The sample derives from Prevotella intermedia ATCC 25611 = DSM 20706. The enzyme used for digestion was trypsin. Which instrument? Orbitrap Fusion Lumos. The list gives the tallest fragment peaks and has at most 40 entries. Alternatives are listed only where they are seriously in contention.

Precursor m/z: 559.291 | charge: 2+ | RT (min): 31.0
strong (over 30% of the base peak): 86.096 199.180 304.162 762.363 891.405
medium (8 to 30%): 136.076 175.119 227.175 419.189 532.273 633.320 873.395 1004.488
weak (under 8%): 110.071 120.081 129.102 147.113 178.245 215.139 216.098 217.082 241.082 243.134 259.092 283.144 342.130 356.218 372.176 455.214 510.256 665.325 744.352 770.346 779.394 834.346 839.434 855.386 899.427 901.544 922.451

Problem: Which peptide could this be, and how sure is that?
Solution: LLEQ(+0.98)TLDER (0.99)

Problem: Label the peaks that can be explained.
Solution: {"imm L/I": 86.10, "y1": 175.12, "a2": 199.18, "TL internal": 215.14, "b2": 227.18, "EQ(+0.98)-H2O internal": 241.08, "LE internal": 243.13, "EQ(+0.98) internal": 259.09, "y2": 304.16, "b3": 356.22, "LEQ(+0.98) internal": 372.18, "y3": 419.19, "y4": 532.27, "y5": 633.32, "y6-H2O": 744.35, "y6": 762.36, "y7-H2O": 873.40, "y7": 891.41, "y8": 1004.49}

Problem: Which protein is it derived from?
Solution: Band 7 protein (CLI71_06175, A0A2A6EFW7), residues 215 to 223 (not unique: other genes encoding it, 9).

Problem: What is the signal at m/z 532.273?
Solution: The annotation at m/z 532.273 is y4, which stands for the last 4 residues (LDER), charge 1+.

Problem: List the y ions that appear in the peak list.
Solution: y1, y2, y3, y4, y5, y6, y7 and y8.

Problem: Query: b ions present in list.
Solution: b2 and b3.